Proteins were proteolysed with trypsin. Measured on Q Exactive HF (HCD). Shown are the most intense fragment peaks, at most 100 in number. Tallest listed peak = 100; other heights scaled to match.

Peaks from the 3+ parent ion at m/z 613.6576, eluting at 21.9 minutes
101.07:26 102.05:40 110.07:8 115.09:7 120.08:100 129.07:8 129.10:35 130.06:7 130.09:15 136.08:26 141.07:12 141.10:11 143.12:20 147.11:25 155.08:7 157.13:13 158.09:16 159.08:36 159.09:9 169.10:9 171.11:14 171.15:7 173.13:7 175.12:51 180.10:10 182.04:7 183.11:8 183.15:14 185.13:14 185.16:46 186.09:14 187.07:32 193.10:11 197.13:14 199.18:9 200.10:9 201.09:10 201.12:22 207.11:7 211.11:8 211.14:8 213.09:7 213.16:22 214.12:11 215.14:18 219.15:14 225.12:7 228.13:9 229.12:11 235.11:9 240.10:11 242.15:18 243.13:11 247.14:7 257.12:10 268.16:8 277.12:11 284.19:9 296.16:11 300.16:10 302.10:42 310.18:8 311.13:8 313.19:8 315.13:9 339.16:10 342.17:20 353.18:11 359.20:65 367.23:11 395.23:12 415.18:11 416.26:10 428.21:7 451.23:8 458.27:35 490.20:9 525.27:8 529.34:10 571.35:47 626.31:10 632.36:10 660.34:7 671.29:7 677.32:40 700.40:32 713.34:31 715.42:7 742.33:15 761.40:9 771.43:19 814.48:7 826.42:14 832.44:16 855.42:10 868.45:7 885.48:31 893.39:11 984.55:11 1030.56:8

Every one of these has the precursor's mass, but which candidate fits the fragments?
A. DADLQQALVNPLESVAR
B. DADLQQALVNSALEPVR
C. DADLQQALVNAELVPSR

C: DADLQQALVNAELVPSR. Ion matches (b and y): 10 for A, 10 for B and 14 for C.

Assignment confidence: 99%
Peak assignments: y1 +R = 175.12, y3 +PS = 359.20, y3(2+) = 180.10, y4 +V = 458.27, y5 +L = 571.35, y6 +E = 700.40, y7 +A = 771.43, y8 +N = 885.48, y9 +V = 984.55, b2 +DA = 187.07, b3 +D = 302.10, b4 +L = 415.18, b7 +QQA = 742.33, b8 +L = 855.42, y1-NH3 = 158.09, y3-NH3 = 342.17, y8-NH3 = 868.45, a2 = 159.08, int. ALV = 284.19, int. ADL = 300.16, int. QAL = 313.19, int. NAE = 315.13, int. ADLQ = 428.21, imm(Q) = 101.07, imm(E) = 102.05